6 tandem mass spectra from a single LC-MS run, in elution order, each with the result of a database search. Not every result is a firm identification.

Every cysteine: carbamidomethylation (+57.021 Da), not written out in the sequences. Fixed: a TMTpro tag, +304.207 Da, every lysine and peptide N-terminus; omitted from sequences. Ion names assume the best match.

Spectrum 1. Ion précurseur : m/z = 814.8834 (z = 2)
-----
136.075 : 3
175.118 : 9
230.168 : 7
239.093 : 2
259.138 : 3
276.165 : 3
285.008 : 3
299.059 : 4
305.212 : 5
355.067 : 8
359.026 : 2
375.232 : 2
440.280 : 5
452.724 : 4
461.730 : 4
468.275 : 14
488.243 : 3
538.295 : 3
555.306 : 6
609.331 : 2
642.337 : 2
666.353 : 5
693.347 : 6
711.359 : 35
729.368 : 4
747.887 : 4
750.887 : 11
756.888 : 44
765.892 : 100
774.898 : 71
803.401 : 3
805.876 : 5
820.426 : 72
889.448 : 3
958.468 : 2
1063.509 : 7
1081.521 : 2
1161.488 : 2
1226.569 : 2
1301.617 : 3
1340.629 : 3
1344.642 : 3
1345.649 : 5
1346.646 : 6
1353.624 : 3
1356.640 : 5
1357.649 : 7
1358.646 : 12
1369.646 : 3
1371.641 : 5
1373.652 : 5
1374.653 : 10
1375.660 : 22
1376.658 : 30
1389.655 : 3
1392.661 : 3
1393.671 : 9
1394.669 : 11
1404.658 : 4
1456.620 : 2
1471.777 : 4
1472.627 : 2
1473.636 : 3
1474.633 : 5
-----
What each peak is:
  175.118 y1
  276.165 y2
  375.232 y3
  538.295 y4
  609.331 y5
  666.353 y6
  820.426 y8
  1161.488 y11
  468.275 b1
  555.306 b2
  642.337 b3
  259.138 y2-NH3
  803.401 y8-NH3
  889.448 y9-H3PO4
  1063.509 y11-H3PO4
  711.359 b4-H3PO4
  440.280 a1
  765.892 parent-H3PO4++
  805.876 parent-H2O++
  136.075 Imm-Y
  305.212 whole tag
Proposed peptide: YSSS(ph)PGGAYVTR, probability 99%
PTMs: phosphorylation on S4; Formula: C62[13C]7H107N16[15N]2O25P; Backbone bonds with an ion: 10 of 11

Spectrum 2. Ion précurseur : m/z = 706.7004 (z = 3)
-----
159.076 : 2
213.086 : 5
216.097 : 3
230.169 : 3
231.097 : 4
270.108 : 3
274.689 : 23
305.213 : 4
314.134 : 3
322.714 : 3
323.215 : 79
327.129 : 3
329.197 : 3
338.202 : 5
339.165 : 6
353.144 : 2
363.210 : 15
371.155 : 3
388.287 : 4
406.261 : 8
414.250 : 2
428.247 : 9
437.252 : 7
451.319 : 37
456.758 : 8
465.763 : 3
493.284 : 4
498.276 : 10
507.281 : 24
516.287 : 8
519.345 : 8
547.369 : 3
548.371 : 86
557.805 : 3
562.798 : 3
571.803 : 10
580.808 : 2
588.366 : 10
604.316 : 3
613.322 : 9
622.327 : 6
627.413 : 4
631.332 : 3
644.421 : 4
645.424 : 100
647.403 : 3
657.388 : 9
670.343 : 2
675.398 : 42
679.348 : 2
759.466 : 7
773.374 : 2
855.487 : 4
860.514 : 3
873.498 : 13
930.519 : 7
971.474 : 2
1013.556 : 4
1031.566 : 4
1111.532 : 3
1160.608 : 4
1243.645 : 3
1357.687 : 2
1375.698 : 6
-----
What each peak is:
  451.319 y1
  548.371 y2
  274.689 y2++
  645.424 y3
  323.215 y3++
  759.466 y4
  860.514 y5
  406.261 b1
  519.345 b2
  773.374 b4
  971.474 b6
  627.413 y3-H2O
  588.366 b3-H3PO4
  675.398 b4-H3PO4
  873.498 b6-H3PO4
  930.519 b7-H3PO4
  1031.566 b8-H3PO4
  1111.532 b8-H2O
  1160.608 b9-H3PO4
  1375.698 b11-H3PO4
  159.076 TG internal
  213.086 TE-H2O internal
  216.097 TN internal
  231.097 TE internal
  305.213 whole tag
Proposed peptide: TLS(ph)SPTGTETNPPK, probability 55% / TLSS(ph)PTGTETNPPK, probability 45%

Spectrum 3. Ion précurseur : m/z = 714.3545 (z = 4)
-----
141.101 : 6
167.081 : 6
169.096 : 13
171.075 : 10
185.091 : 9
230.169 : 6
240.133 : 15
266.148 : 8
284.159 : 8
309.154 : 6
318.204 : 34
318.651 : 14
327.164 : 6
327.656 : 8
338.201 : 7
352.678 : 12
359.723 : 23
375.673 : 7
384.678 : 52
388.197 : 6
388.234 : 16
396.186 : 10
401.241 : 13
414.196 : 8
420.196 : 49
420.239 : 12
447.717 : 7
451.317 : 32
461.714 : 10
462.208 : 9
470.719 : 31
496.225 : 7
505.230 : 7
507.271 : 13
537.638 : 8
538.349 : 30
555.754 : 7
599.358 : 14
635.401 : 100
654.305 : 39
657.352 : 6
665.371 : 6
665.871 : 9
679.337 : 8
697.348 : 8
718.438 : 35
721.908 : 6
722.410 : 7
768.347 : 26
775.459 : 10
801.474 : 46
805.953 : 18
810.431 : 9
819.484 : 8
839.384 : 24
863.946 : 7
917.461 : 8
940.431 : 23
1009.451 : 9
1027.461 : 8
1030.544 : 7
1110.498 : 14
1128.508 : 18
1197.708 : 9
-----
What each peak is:
  451.317 y1
  538.349 y2
  635.401 y3
  318.204 y3++
  917.461 y5
  1030.544 y6
  657.352 y9++
  863.946 y14++
  420.239 b1
  507.271 b2
  654.305 b3
  768.347 b4
  839.384 b5
  940.431 b6
  1027.461 b7
  1128.508 b8
  718.438 y4-H3PO4
  359.723 y4-H3PO4++
  819.484 y5-H3PO4
  1009.451 b7-H2O
  1110.498 b8-H2O
  141.101 PA-CO internal
  167.081 SP-H2O internal
  169.096 PA internal
  185.091 SP internal
  240.133 PAA internal
  266.148 PSV-H2O internal
  284.159 PSV internal
  327.164 PAAS internal
  414.196 PAASS internal
Proposed peptide: DSM(ox)NATSTPAASSPSVLTT(ph)PSK, probability 99%
PTMs: oxidation on M3 and phosphorylation on T19; Formula: C104[13C]14H199N26[15N]4O46PS; Backbone bonds with an ion: 14 of 21

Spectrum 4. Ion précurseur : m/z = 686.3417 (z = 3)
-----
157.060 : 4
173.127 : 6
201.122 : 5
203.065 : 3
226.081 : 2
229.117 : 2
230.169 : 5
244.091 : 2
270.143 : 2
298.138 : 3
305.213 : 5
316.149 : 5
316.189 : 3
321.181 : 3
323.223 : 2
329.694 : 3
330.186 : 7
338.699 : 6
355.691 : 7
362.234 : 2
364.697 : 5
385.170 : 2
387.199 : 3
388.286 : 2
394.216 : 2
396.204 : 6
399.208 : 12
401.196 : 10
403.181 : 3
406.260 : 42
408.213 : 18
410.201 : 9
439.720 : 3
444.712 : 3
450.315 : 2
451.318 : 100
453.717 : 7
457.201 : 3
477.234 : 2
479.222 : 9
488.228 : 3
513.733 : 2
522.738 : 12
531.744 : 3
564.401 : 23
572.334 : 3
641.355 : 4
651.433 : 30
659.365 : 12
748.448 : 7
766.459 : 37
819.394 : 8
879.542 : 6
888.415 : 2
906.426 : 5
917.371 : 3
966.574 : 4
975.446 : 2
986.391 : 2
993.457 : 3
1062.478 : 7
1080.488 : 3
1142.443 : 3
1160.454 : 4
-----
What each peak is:
  451.318 y1
  564.401 y2
  651.433 y3
  766.459 y4
  879.542 y5
  966.574 y6
  406.260 b1
  917.371 b5
  748.448 y4-H2O
  572.334 b3-H3PO4
  659.365 b4-H3PO4
  819.394 b5-H3PO4
  906.426 b6-H3PO4
  986.391 b6-H2O
  993.457 b7-H3PO4
  1080.488 b8-H3PO4
  1160.454 b8-H2O
  173.127 SL-CO internal
  201.122 SL internal
  203.065 DS internal
  229.117 LD internal
  298.138 SLD-H2O internal
  316.149 SLD internal
  403.181 SSLD internal
  305.213 whole tag
Proposed peptide: TPS(ph)SCSSSLDSIK, probability 65% / TPSS(ph)CSSSLDSIK, probability 30%

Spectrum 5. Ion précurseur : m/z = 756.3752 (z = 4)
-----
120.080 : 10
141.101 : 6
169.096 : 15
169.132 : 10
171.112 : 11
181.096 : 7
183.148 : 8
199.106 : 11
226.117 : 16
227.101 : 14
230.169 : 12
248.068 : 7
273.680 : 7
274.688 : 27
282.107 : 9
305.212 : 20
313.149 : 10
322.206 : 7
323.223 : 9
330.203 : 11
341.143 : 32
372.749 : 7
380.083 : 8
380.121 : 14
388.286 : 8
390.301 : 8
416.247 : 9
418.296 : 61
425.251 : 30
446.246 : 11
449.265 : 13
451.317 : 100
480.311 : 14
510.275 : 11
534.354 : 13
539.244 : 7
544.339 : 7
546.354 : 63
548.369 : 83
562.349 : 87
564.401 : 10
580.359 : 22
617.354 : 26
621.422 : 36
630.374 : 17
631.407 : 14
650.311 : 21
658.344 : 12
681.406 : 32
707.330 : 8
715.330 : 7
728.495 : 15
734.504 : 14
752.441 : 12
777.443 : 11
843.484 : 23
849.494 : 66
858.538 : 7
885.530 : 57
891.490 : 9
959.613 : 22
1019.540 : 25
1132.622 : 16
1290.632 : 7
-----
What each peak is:
  451.317 y1
  548.369 y2
  274.688 y2++
  449.265 b2
  562.349 b3
  843.484 b6
  631.407 y3-H3PO4
  372.749 y4-H3PO4++
  544.339 b3-H2O
  534.354 a3
  305.212 whole tag
Proposed peptide: GSLPPSPVS(ph)QGTLTSEEELT(ph)PK, probability 25% / GSLPPSPVSQGTLTS(ph)EEELT(ph)PK, probability 20% / GSLPPSPVSQGTLT(ph)SEEELT(ph)PK, probability 10% / GSLPPSPVSQGT(ph)LTSEEELT(ph)PK, probability 10%

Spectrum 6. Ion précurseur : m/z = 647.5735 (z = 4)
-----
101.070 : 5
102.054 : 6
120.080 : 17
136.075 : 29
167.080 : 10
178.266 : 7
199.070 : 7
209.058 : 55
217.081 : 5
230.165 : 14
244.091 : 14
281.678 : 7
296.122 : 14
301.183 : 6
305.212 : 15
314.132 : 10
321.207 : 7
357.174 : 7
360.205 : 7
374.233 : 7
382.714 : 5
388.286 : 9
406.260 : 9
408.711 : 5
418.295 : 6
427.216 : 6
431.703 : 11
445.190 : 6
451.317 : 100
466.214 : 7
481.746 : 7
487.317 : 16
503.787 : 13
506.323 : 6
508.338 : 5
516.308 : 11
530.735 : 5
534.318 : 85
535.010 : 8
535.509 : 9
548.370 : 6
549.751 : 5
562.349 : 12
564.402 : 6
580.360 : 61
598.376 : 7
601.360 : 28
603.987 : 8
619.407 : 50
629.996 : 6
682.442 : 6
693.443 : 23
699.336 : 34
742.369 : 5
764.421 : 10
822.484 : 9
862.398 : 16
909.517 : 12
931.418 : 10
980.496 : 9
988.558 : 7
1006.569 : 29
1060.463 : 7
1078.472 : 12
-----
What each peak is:
  451.317 y1
  580.360 y2
  693.443 y3
  822.484 y4
  909.517 y5
  1006.569 y6
  503.787 y6++
  699.336 b3
  862.398 b4
  1078.472 b6
  562.349 y2-H2O
  281.678 y2-H2O++
  988.558 y6-H2O
  487.317 b2-H3PO4
  601.360 b3-H3PO4
  764.421 b4-H3PO4
  931.418 b5-H2O
  980.496 b6-H3PO4
  1060.463 b6-H2O
  199.070 SE-H2O internal
  217.081 SE internal
  244.091 DQ internal
  296.122 PSE-H2O internal
  314.132 PSE internal
  357.174 LDQ internal
  427.216 PSEL internal
  445.190 SELD internal
  101.070 Imm-Q
  102.054 Imm-E
  120.080 Imm-F
  136.075 Imm-Y
  305.212 whole tag
Proposed peptide: S(ph)INYSELDQFPSELEK, probability 98%
PTMs: phosphorylation on S1; Formula: C100[13C]14H178N21[15N]4O40P; Backbone bonds with an ion: 9 of 15

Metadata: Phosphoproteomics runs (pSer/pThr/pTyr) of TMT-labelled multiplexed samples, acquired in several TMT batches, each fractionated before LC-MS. Conditions of this sample: fraction: 6. Protein cleavage by trypsin. Dissociation method: HCD.